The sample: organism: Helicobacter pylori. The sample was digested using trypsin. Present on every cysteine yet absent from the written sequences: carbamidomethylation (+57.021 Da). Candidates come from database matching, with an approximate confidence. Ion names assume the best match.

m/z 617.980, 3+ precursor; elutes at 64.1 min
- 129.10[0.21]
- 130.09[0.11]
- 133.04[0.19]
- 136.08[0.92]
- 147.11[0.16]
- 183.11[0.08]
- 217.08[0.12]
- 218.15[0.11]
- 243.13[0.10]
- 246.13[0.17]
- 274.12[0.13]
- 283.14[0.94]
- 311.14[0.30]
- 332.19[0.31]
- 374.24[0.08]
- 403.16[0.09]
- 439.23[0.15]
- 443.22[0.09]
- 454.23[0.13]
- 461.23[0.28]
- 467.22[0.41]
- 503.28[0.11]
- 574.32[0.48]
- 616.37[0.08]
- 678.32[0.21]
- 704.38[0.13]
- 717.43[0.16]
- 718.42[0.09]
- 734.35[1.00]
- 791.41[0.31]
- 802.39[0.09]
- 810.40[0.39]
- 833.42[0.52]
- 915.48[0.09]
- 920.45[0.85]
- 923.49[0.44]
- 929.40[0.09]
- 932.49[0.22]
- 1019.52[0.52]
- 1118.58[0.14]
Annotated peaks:
147.11 → y1 +K
218.15 → y2 +A
332.19 → y3 +N
461.23 → y4 +E
574.32 → y5 +L
734.35 → y6 +C
833.42 → y7 +V
932.49 → y8 +V
217.08 → b2 +TD
467.22 → b4 +IH
678.32 → b6 +PN
791.41 → b7 +L
920.45 → b8 +E
1019.52 → b9 +V
1118.58 → b10 +V
129.10 → y1-H2O
130.09 → y1-NH3
443.22 → y4-H2O
439.23 → a4
243.13 → internal-LE
246.13 → internal-CL-CO
274.12 → internal-CL
403.16 → internal-CLE
454.23 → internal-PNLE
133.04 → immonium C(cam)
Sequence: TDIHPNLEVVCLENAK
Reliability: firm, 99%
Calculated mass: 1850.9196 Da | Matched intensity: 64% | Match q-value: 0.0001